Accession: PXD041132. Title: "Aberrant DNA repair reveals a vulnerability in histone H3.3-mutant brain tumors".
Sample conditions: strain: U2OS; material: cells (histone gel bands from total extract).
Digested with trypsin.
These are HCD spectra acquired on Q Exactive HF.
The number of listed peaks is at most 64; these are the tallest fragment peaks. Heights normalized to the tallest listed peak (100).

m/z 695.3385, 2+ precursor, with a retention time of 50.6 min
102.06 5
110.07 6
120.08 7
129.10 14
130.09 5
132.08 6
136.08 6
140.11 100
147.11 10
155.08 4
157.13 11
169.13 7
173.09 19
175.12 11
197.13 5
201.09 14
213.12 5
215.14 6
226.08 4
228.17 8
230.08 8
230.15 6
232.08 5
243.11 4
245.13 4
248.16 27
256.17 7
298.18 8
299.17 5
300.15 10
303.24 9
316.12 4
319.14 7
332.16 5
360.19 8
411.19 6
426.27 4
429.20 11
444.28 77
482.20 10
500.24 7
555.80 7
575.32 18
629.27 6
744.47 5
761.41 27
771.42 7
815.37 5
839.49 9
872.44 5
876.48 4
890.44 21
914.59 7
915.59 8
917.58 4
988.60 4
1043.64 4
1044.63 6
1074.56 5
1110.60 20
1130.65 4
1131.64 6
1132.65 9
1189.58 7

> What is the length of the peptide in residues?
A total of 11 residues.

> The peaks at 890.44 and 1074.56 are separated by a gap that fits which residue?
For a gap of 184.12, the match is lysine (K) with propionylation, with residue mass 184.12.

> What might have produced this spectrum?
{"AEDK[Propionyl]EWMPVTK": "90%"}

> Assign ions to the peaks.
mz,ion
147.11,y1
248.16,y2
444.28,y4
575.32,y5
761.41,y6
890.44,y7
1074.56,y8
1189.58,y9
201.09,b2
316.12,b3
500.24,b4
629.27,b5
815.37,b6
129.10,y1-H2O
130.09,y1-NH3
230.15,y2-H2O
426.27,y4-H2O
872.44,y7-H2O
173.09,a2
298.18,PVT internal
411.19,EDK[Propionyl]-H2O internal
429.20,EDK[Propionyl] internal
102.06,Imm-E

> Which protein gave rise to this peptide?
Small ribosomal subunit protein uS5 (RPS2, P15880), residues 55 to 65.